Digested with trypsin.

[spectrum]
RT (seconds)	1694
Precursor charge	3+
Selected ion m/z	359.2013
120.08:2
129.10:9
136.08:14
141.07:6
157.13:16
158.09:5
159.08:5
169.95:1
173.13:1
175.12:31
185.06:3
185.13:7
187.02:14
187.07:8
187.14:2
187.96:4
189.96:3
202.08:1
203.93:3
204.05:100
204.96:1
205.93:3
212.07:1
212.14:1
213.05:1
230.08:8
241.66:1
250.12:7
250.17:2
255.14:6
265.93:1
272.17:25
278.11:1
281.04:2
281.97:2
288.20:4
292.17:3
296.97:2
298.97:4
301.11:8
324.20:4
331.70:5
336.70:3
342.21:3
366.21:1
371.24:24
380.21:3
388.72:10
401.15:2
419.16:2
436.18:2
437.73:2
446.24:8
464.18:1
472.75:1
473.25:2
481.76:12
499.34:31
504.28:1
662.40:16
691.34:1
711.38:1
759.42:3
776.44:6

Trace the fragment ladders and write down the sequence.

Precursor (3+) at m/z 359.2013: neutral mass 1074.582 Da.

Reading from the C-terminal end, the y series starts at water plus a proton (19.018):
y1 175.12: +156.10 = R
y2 272.17: +97.05 = P
y3 371.24: +99.07 = V
y4 499.34: +128.10 = K
y5 662.40: +163.06 = Y
y6 776.44: +114.04 = N
Subtracting the last y ion from MH+: 299.15 = perhaps L/I + W (order unknown)

These singly charged ions give only part of the sequence: <gap 299.15>NYKVPR.

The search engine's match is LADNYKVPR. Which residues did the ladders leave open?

The gap of 299.15 is LAD, calculated 299.148.
Calculated mass 1074.582 Da; observed 1074.582 Da.

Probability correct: 99%
Fragment annotation:
m/z 175.12: y1
m/z 499.34: y4
m/z 272.17: y2
m/z 371.24: y3
m/z 662.40: y5
m/z 157.13: a2
m/z 136.08: Imm-Y
m/z 481.76: y8++
m/z 388.72: y6++
m/z 446.24: y7++
m/z 301.11: internal ADN
m/z 230.08: internal DN
m/z 187.07: internal AD
m/z 250.12: internal NY-CO
m/z 185.13: b2
m/z 255.14: y2-NH3
m/z 776.44: y6
m/z 158.09: y1-NH3
m/z 159.08: internal AD-CO
m/z 331.70: y5++
m/z 380.21: y6-NH3++
m/z 759.42: y6-NH3
m/z 292.17: internal YK
m/z 437.73: y7-NH3++
m/z 250.17: y4++
m/z 473.25: y8-NH3++
m/z 202.08: internal DN-CO
m/z 278.11: internal NY
m/z 472.75: y8-H2O++
m/z 464.18: internal ADNY
m/z 241.66: y4-NH3++